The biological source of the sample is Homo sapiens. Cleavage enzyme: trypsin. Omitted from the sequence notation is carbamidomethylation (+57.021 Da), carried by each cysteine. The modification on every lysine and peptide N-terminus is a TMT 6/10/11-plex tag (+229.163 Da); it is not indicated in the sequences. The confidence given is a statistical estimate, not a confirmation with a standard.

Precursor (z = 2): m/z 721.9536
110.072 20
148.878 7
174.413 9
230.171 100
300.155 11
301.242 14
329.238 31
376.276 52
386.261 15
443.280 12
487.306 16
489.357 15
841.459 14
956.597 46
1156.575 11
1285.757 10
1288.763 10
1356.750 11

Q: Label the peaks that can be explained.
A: 376.276: y1 | 489.357: y2 | 956.597: y7 | 329.238: b1 | 386.261: b2 | 487.306: b3 | 841.459: b7 | 301.242: a1 | 230.171: tag ion

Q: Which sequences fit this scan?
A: VGTPGAELLK
Confidence: 99%

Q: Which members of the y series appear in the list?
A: y1, y2 and y7.

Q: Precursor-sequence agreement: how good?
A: The error is +1.1 ppm, given a calculated m/z of 721.9528.

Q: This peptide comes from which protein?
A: Mitogen-activated protein kinase 14 (MAPK14, Q16539), residues 239 to 248.

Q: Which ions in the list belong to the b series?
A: b1, b2, b3 and b7.